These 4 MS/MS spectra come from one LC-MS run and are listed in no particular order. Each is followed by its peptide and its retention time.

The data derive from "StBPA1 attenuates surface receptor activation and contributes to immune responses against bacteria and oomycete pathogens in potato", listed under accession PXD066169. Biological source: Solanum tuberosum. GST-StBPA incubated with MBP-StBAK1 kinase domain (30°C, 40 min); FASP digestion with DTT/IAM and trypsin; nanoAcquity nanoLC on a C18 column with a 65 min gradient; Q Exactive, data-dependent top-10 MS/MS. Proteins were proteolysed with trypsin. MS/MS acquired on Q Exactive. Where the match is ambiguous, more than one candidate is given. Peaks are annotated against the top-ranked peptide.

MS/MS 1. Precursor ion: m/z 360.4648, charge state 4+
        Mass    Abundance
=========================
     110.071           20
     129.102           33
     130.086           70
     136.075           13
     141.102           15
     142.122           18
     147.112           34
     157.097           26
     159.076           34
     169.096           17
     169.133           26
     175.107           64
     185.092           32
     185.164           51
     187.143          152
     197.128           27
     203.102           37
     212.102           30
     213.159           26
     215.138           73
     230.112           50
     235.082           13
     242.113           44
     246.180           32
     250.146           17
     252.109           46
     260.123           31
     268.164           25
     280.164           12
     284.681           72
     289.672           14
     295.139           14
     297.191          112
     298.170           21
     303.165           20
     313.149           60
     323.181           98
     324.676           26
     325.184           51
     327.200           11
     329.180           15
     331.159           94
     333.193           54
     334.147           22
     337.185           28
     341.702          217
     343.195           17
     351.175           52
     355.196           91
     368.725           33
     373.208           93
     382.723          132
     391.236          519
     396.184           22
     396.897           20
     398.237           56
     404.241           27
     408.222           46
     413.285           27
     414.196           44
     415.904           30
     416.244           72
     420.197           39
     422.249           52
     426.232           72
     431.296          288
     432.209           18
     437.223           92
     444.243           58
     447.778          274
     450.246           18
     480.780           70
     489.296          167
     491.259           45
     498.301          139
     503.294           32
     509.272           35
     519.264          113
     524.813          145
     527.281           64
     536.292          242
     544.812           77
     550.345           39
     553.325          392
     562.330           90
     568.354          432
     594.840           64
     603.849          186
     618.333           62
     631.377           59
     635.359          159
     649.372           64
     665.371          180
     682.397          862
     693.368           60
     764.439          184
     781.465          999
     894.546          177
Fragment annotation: [(147.112, "y1+"), (246.180, "y2+"), (431.296, "y3+"), (568.354, "y4+"), (284.681, "y4++"), (682.397, "y5+"), (341.702, "y5++"), (781.465, "y6+"), (391.236, "y6++"), (894.546, "y7+"), (447.778, "y7++"), (498.301, "y8++"), (562.330, "y10++"), (215.138, "b2+"), (373.208, "b4+"), (444.243, "b5+"), (129.102, "y1-H2O+"), (130.086, "y1-NH3+"), (413.285, "y3-H2O+"), (550.345, "y4-H2O+"), (665.371, "y5-NH3+"), (333.193, "y5-NH3++"), (764.439, "y6-NH3+"), (382.723, "y6-NH3++"), (489.296, "y8-H2O++"), (524.813, "y9-H2O++"), (553.325, "y10-H2O++"), (603.849, "y11-H2O++"), (197.128, "b2-H2O+"), (355.196, "b4-H2O+"), (426.232, "b5-H2O+"), (527.281, "b6-H2O+"), (187.143, "a2+"), (159.076, "internal TG"), (175.107, "internal TT-CO"), (185.092, "internal TT-H2O"), (185.164, "internal IV-CO"), (203.102, "internal TT"), (212.102, "internal TGA-H2O"), (213.159, "internal IV"), (230.112, "internal TGA"), (242.113, "internal TTG-H2O"), (252.109, "internal NH"), (260.123, "internal TTG"), (323.181, "internal HK(+57.02)"), (327.200, "internal IVN"), (331.159, "internal TTGA"), (343.195, "internal GATI"), (351.175, "internal VNH"), (422.249, "internal HK(+57.02)V"), (437.223, "internal NHK(+57.02)"), (536.292, "internal VNHK(+57.02)"), (110.071, "H immonium")]
Rank 1: ITTGATIVNHK(+57.02)VK
Probability: 90%
Recorded at 22.4 min

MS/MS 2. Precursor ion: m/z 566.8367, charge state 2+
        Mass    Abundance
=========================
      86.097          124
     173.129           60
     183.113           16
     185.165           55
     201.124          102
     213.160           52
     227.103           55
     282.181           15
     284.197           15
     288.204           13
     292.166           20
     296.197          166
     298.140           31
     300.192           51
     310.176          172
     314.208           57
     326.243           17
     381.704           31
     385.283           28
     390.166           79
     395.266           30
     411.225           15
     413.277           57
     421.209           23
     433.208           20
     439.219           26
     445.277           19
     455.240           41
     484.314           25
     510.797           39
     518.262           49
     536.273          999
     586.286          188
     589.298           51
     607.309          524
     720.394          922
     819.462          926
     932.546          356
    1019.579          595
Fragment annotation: [(310.176, "y2+"), (439.219, "y3+"), (536.273, "y4+"), (607.309, "y5+"), (720.394, "y6+"), (819.462, "y7+"), (932.546, "y8+"), (1019.579, "y9+"), (201.124, "b2+"), (314.208, "b3+"), (413.277, "b4+"), (292.166, "y2-H2O+"), (421.209, "y3-H2O+"), (518.262, "y4-H2O+"), (589.298, "y5-H2O+"), (183.113, "b2-H2O+"), (296.197, "b3-H2O+"), (395.266, "b4-H2O+"), (173.129, "a2+"), (385.283, "a4+"), (185.165, "internal IV-CO"), (213.160, "internal IV"), (227.103, "internal PE"), (282.181, "internal LAP"), (284.197, "internal VLA"), (298.140, "internal APE"), (300.192, "internal SIV"), (326.243, "internal IVL"), (390.166, "internal PEY"), (411.225, "internal LAPE"), (86.097, "L/I immonium")]
Rank 1: ISIVLAPEYK
Probability: 99%
Recorded at 51.5 min

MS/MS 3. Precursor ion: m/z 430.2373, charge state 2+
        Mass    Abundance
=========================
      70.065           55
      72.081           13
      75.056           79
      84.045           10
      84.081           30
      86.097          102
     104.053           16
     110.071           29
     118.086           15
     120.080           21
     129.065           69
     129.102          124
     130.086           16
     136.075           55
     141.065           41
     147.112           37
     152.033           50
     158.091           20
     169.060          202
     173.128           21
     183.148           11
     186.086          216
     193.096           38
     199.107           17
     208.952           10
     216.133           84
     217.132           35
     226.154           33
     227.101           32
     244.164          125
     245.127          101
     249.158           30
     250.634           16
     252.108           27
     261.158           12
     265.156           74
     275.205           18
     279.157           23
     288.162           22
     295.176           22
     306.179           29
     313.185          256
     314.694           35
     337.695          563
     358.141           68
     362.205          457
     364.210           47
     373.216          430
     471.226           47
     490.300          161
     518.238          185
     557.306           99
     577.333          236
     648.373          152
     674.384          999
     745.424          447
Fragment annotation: [(118.086, "y1+"), (265.156, "y2+"), (362.205, "y3+"), (490.300, "y4+"), (577.333, "y5+"), (674.384, "y6+"), (337.695, "y6++"), (186.086, "b2+"), (169.060, "b2-NH3+"), (158.091, "a2+"), (216.133, "internal SK"), (217.132, "internal PF-CO"), (226.154, "internal KP"), (245.127, "internal PF"), (295.176, "internal PSK-H2O"), (313.185, "internal PSK"), (557.306, "internal PSKPF"), (70.065, "P immonium"), (72.081, "V immonium"), (84.045, "Q-NH3 immonium"), (84.081, "K-NH3 immonium"), (120.080, "F immonium")]
Rank 1: GQPSKPFV
Probability: 99%
Recorded at 26.9 min

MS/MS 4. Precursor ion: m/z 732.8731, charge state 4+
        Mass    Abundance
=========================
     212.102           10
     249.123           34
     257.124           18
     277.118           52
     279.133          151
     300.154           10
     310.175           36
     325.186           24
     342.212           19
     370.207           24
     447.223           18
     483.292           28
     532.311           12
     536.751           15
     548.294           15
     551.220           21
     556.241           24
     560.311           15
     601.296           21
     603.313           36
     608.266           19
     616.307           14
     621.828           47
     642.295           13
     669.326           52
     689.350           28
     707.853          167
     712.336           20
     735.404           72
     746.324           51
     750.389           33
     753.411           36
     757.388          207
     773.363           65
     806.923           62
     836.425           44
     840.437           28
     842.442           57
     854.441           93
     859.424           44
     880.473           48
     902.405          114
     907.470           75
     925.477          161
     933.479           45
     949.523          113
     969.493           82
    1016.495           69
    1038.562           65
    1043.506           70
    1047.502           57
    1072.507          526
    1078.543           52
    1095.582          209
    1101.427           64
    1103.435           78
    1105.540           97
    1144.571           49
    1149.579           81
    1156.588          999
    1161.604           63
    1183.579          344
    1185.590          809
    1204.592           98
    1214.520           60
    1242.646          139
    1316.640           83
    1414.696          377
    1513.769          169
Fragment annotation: [(310.175, "y2+"), (556.241, "y4+"), (669.326, "y5+"), (854.441, "y6+"), (925.477, "y7+"), (1038.562, "y8+"), (1095.582, "y9+"), (548.294, "y9++"), (1242.646, "y10+"), (621.828, "y10++"), (1414.696, "y12+"), (707.853, "y12++"), (1513.769, "y13+"), (757.388, "y13++"), (806.923, "y14++"), (842.442, "y15++"), (257.124, "b3+"), (370.207, "b4+"), (483.292, "b5+"), (840.437, "b8+"), (969.493, "b9+"), (1316.640, "b12+"), (836.425, "y6-H2O+"), (907.470, "y7-H2O+"), (342.212, "a4+"), (300.154, "internal EAV"), (447.223, "internal FEAV")]
Rank 1: AANILLDEEFEAVVGDFGLAK(+57.02)LMDYK
Probability: 90%
Recorded at 73.7 min